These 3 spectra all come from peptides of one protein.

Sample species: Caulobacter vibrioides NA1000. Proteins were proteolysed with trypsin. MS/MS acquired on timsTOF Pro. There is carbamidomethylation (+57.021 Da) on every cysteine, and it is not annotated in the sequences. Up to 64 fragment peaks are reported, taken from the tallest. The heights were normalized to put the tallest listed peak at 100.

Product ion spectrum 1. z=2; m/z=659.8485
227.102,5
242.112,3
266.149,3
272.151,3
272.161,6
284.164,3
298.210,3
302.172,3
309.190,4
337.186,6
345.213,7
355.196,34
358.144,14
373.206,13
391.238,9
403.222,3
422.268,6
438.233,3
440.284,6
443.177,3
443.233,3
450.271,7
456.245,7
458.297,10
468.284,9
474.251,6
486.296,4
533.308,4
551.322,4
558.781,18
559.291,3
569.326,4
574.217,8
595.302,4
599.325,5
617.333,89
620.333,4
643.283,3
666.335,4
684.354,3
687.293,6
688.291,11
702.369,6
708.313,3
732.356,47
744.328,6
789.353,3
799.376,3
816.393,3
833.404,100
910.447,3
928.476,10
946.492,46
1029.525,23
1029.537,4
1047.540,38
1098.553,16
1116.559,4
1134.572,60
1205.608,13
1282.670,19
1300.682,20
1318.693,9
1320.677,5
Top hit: LASTLTDPEMLK (confident)
Explained peaks: 833.40 -> y_7; 617.33 -> y_5; 1134.57 -> y_10; 732.36 -> y_6; 946.49 -> y_8; 1047.54 -> y_9; 355.20 -> b_4-H2O; 1029.53 -> y_9-H2O; 558.78 -> y_10-H2O²⁺; 358.14 -> internal-PEM; 373.21 -> b_4; 1205.61 -> y_11; 458.30 -> a_5; 391.24 -> y_3; 468.28 -> b_5-H2O; 1318.69 -> precursor; 345.21 -> a_4; 702.37 -> b_7; 272.16 -> b_3; 599.33 -> y_5-H2O; 227.10 -> internal-PE; 1116.56 -> y_10-H2O; 486.30 -> b_5; 569.33 -> b_6-H2O; 443.18 -> internal-TDPE; 403.22 -> internal-STLT; 302.17 -> internal-STL; 910.45 -> b_9-H2O; 684.35 -> b_7-H2O

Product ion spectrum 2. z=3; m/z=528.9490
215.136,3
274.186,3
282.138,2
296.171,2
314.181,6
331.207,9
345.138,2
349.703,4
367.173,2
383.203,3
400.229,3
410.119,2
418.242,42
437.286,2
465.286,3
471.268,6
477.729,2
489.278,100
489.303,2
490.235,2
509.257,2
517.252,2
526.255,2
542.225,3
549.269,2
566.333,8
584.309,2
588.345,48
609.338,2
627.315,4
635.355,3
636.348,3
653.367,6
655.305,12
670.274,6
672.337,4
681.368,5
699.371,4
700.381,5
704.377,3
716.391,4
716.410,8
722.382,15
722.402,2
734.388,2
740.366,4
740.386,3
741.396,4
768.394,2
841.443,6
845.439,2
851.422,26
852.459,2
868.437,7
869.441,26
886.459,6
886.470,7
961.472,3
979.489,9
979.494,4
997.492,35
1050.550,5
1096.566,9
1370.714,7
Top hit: TLIHTSSEQVASGVR (confident)
Explained peaks: 489.28 -> y_5; 588.35 -> y_6; 418.24 -> y_4; 997.49 -> b_9; 851.42 -> b_8-H2O; 869.44 -> b_8; 722.38 -> b_7-H2O; 331.21 -> y_3; 1096.57 -> b_10; 979.49 -> b_9-H2O; 716.41 -> y_7; 566.33 -> b_5; 1370.71 -> y_13; 471.27 -> y_5-H2O; 314.18 -> y_3-NH3; 841.44 -> a_8; 653.37 -> b_6; 349.70 -> y_7-H2O²⁺; 699.37 -> y_7-NH3; 740.39 -> b_7; 635.36 -> b_6-H2O; 215.14 -> b_2; 400.23 -> y_4-H2O; 465.29 -> b_4; 274.19 -> y_2; 584.31 -> b_11²⁺; 437.29 -> a_4; 345.14 -> internal-SEQ; 845.44 -> y_8

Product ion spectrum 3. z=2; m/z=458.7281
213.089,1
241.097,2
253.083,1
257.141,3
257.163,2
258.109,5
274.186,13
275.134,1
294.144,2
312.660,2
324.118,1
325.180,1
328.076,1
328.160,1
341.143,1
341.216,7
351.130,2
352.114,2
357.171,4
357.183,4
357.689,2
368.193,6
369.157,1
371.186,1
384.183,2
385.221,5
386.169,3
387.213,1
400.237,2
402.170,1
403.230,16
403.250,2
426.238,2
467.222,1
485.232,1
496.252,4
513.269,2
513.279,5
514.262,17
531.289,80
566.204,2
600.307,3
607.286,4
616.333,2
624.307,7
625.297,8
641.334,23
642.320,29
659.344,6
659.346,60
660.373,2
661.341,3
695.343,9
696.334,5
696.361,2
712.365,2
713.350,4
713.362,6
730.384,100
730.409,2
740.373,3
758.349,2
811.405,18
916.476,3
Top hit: DAAQQEVR (confident)
Explained peaks: 730.38 -> y_6; 531.29 -> y_4; 659.35 -> y_5; 642.32 -> y_5-NH3; 641.33 -> y_5-H2O; 514.26 -> y_4-NH3; 403.23 -> y_3; 274.19 -> y_2; 713.36 -> y_6-NH3; 513.28 -> y_4-H2O; 258.11 -> b_3; 385.22 -> y_3-H2O; 357.18 -> y_6-NH3²⁺; 257.14 -> y_4-H2O²⁺; 386.17 -> b_4; 257.16 -> y_2-NH3; 485.23 -> internal-QQEV; 328.16 -> internal-AQQ

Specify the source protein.
Methyl-accepting chemotaxis protein (CCNA_03247, A0A0H3CEE6).

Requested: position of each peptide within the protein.
LASTLTDPEMLK (101-112), DAAQQEVR (142-149), TLIHTSSEQVASGVR (492-506).

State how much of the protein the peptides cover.
35 out of 613 residues (6%).